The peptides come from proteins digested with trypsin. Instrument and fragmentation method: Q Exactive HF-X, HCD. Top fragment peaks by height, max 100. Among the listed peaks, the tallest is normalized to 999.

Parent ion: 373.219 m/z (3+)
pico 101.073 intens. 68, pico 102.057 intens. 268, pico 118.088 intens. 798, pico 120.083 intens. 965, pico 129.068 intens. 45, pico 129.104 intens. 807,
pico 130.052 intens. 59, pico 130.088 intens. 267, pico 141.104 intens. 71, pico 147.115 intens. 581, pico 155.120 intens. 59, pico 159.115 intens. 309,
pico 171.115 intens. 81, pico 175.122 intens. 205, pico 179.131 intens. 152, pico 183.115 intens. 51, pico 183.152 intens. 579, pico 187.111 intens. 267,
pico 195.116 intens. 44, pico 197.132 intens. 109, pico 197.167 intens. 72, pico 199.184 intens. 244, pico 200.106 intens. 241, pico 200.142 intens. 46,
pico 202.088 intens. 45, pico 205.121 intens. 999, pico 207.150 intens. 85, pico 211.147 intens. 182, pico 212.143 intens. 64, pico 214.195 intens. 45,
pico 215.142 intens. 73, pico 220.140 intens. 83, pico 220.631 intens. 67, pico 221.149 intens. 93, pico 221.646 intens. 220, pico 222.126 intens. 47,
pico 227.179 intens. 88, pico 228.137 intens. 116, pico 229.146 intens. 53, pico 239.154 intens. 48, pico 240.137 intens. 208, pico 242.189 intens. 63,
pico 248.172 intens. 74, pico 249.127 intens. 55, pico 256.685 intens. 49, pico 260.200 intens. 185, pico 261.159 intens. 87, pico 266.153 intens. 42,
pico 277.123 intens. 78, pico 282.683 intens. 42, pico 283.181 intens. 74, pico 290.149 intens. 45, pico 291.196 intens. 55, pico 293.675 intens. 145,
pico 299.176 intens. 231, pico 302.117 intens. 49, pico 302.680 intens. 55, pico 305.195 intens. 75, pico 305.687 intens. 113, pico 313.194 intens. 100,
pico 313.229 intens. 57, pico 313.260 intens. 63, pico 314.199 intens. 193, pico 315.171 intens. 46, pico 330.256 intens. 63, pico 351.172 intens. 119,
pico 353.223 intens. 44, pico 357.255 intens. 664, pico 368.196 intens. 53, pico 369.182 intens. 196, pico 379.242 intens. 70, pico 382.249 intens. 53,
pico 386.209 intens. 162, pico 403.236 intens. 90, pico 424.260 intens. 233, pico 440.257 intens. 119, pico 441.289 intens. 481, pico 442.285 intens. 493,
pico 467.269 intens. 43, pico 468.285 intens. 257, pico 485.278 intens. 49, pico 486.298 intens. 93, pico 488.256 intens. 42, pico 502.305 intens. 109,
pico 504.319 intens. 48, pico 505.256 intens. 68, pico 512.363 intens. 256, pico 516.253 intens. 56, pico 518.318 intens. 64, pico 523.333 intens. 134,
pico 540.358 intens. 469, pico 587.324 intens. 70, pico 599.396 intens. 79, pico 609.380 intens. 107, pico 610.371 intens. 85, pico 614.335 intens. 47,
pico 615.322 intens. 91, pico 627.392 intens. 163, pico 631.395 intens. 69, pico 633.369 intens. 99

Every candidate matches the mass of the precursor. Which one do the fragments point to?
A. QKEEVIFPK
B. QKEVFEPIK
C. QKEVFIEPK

B

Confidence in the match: confident, 99%
Assigned peaks: a1 101.073, Imm-E 102.057, Imm-F 120.083, y1-H2O 129.104, y1-NH3 130.088, y1 147.115, y3 2+ 179.131, b2-H2O 239.154, b2-NH3 240.137, y2 260.200, y3 357.255, b3-H2O 368.196, b3-NH3 369.182, b3 386.209, b4-H2O 467.269, y4-H2O 468.285, b4 485.278, y4 486.298, b5-H2O 614.335, b5-NH3 615.322, y5 633.369
Likely also present: KIAQVSV/2 at m/z 372.74, with y1 118.088, y2 205.121, b2 242.189, b3 313.229, b4 441.289, b5 540.358, b6 627.392